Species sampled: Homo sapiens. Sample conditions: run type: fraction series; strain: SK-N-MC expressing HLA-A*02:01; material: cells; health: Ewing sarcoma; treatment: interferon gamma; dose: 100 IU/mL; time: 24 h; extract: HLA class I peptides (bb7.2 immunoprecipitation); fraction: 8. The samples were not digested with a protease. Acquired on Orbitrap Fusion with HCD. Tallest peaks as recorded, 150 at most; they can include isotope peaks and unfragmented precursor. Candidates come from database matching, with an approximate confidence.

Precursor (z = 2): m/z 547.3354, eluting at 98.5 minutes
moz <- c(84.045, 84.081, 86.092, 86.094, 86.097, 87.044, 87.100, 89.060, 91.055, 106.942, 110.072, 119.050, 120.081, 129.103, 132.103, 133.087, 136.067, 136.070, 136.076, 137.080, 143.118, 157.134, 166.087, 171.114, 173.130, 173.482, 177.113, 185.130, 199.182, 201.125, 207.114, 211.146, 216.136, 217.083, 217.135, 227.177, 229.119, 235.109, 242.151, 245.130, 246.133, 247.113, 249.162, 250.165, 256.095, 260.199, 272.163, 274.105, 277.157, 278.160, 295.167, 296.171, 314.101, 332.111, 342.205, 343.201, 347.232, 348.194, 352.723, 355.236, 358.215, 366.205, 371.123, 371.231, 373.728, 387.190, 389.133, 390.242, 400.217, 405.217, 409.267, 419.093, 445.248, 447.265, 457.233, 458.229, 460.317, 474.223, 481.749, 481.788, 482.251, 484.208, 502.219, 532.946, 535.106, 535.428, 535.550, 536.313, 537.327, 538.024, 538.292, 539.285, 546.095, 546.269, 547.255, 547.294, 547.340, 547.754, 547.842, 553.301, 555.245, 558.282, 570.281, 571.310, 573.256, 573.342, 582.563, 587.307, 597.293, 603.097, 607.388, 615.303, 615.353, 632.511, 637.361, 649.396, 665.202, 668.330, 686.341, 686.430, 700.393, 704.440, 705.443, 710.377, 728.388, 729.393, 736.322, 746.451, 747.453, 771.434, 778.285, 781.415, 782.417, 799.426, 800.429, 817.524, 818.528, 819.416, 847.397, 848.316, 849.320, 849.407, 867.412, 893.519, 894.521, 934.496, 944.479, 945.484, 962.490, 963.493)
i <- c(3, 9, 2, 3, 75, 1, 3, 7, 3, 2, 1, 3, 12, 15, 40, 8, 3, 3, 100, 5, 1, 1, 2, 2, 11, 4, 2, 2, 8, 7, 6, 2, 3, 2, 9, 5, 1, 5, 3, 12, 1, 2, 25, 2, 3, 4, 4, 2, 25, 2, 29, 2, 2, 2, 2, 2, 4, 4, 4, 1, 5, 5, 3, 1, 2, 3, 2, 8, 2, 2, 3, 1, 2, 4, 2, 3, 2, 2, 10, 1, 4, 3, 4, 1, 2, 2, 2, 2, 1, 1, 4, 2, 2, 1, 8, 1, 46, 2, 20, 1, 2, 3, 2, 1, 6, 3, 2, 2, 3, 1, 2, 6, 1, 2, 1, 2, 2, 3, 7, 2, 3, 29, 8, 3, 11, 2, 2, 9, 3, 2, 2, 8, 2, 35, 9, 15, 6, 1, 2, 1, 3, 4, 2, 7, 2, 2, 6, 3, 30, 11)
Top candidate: YLLPFISKL, 0.99
Formula: C56H88N10O12; Calculated mass: 1092.6583 Da; Matched intensity: 52%; Bonds covered: 7 of 8; From protein: E3 ubiquitin-protein ligase listerin (LTN1, O94822); Species: Homo sapiens; Observed mass: 1092.656 Da
Fragment annotation:
136.076  Imm-Y
86.097  Imm-L/I
547.340  prec++
132.103  y1
704.440  y6
249.162  a2
277.157  b2
547.842  prec++ M+1
817.524  y7
120.081  Imm-F
245.130  int PF
217.135  int PF-CO
84.081  Imm-K-NH3
705.443  y6 M+1
199.182  int LL-CO
390.242  b3
818.528  y7 M+1
358.215  int LPF
227.177  int LL
137.080  Imm-Y M+1
347.232  y3
260.199  y2
352.723  y6++
216.136  int SK
573.342  int PFISK
409.267  y7++
87.100  Imm-L/I M+1
278.160  b2 M+1
250.165  a2 M+1
686.430  y6-H2O
460.317  y4
607.388  y5
211.146  int LP
246.133  int PF M+1
481.788  b8++
Probable co-eluting peptide: SLFPFIEKL [z=2] - b2 201.125, b3 348.194, b4 445.248, y5 649.396, y6 746.451, y7 893.519